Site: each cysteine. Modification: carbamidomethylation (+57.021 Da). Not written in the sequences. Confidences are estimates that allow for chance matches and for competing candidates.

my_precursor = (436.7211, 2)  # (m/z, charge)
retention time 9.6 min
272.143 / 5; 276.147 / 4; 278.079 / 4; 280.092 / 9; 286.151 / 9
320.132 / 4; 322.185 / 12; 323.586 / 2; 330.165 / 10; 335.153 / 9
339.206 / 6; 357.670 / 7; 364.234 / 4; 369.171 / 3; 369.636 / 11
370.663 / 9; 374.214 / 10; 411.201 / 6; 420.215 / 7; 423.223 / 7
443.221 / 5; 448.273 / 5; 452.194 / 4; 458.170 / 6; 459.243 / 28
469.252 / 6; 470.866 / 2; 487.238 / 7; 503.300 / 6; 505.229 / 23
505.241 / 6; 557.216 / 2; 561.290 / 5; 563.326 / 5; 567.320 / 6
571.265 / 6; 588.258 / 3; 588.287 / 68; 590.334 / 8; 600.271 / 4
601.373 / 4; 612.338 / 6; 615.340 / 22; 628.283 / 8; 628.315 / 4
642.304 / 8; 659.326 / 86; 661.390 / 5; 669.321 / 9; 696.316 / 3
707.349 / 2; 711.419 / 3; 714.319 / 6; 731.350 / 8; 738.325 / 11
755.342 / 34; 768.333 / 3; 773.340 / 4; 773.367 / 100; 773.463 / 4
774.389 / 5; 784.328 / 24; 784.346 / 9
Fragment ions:
y2: 322.185
y3: 459.243
y4: 588.287
y5: 659.326
y5++: 330.165
y6: 773.367
y4-NH3: 571.265
y5-NH3: 642.304
Candidate peptides:
  VNAEHFR [99%]
Modifications: none
Calculated monoisotopic mass: 871.4300 Da
Precursor mass error: -2.8 ppm
Share of listed intensity explained: 45%
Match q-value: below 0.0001
Measured neutral mass: 871.428 Da

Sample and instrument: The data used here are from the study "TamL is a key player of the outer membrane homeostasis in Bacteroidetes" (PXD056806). Organism(s): Flavobacterium johnsoniae. The sample: medium: CYE medium. For digestion, trypsin was used. Note that the instrument was timsTOF Pro.